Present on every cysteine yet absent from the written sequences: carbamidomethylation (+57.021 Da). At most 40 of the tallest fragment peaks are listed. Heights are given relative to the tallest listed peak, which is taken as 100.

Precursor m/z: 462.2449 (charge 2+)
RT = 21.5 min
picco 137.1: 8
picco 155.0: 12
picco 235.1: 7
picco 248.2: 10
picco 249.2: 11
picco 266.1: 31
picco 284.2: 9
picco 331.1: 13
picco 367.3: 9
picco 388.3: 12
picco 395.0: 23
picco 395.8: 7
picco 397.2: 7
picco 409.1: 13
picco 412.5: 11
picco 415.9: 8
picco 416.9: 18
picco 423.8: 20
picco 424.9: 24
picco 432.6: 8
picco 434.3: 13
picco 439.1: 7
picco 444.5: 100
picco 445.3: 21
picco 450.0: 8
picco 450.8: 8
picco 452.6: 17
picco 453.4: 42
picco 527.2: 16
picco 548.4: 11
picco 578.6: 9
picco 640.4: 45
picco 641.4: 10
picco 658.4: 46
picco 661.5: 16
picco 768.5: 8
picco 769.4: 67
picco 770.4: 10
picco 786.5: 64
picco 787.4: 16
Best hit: HQNFIEK(+8), secure
Modifications: a heavy SILAC label on K7 | Theoretical neutral mass: 922.4752 Da | Mass error: +0.0 ppm | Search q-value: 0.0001 | Protein match: thioredoxin-dependent peroxiredoxin (NWMN_1755, A0A0H3K9A6) | Location: 76-82 | Organism: Staphylococcus aureus | Measured neutral mass: 922.475 Da | Residues the ladder does not order: N3-F4
Peak annotations:
769.4 → b6+
786.5 → y6+
658.4 → y5+
640.4 → b5+
453.4 → precursor-H2O++
266.1 → b2+
787.4 → y6+ isotope
527.2 → b4+
155.0 → y1+
249.2 → b2-NH3+
770.4 → b6+ isotope
248.2 → b2-H2O+
284.2 → y2+
137.1 → y1-H2O+
768.5 → y6-H2O+
397.2 → y3+

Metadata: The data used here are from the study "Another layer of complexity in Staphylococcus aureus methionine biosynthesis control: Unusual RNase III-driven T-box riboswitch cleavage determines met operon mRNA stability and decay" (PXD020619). Species sampled: Staphylococcus aureus subsp. aureus str. Newman. Proteins were subjected to digestion with trypsin. Fragmentation technique: CID. Fragment m/z values are accurate only to about 0.5.